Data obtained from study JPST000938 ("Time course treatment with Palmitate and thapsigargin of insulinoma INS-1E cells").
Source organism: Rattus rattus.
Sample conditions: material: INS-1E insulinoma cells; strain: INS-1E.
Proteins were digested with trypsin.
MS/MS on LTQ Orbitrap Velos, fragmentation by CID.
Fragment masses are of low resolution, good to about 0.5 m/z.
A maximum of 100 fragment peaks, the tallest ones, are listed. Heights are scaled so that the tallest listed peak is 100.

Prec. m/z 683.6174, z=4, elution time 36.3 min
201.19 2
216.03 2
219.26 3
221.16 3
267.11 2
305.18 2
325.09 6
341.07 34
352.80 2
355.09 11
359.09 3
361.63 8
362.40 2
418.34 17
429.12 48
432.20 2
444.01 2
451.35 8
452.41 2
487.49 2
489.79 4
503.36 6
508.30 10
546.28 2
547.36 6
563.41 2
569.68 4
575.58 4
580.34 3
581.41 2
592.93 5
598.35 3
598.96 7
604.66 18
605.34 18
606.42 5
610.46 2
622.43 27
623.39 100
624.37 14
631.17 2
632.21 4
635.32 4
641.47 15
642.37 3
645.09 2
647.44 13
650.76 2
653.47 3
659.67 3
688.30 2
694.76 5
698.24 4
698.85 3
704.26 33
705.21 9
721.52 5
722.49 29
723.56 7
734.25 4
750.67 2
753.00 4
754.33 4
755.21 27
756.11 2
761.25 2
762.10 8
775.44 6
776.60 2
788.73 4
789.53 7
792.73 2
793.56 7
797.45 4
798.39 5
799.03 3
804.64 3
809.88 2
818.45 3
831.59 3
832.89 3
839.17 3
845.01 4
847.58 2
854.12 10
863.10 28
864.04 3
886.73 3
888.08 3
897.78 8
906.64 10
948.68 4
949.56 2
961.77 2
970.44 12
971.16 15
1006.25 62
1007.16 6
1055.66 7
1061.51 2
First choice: (itraq8)-IQK(itraq8)DDDGQSESQAVNGK(itraq8)
Confidence: very strong
Competing matches: none in contention
Elemental formula: C93[13C]21H191N32[15N]3O41
Theoretical neutral mass: 2730.4552 Da
Bonds covered: 10 of 16
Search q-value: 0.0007
Protein: Chromogranin-A (Chga, P10354)
Location: 278-294
Peak identities:
ion	m/z
b(1)	418.34
y(1)	451.35
y(1) isotope	452.41
y(2)	508.30
b(2)	546.28
y(3)-NH3 or b(5)++	605.34
y(3)	622.43
y(4)	721.52
b(8)++	755.21
b(10)-H2O++	854.12
b(10)++	863.10
b(11)++	906.64
b(12)++	970.44
b(13)++	1006.25